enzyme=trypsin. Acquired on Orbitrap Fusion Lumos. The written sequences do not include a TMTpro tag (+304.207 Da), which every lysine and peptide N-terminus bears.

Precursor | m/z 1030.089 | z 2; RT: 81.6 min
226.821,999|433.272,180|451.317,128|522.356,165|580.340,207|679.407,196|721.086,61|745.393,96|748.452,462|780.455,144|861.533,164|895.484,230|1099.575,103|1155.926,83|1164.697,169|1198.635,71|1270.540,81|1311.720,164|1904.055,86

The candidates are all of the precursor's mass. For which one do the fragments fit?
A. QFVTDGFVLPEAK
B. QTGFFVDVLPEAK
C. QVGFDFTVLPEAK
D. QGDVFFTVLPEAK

A, i.e. QFVTDGFVLPEAK. Matched b and y ions stand at 13 for A, 8 for B, 8 for C and 8 for D.

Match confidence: firm
What each peak is:
y4: 748.452
b5: 895.484
b2: 580.340
b3: 679.407
b1: 433.272
y8: 1164.697
y2: 522.356
y5: 861.533
b9: 1311.720
b4: 780.455
y1: 451.317
b7: 1099.575
b8: 1198.635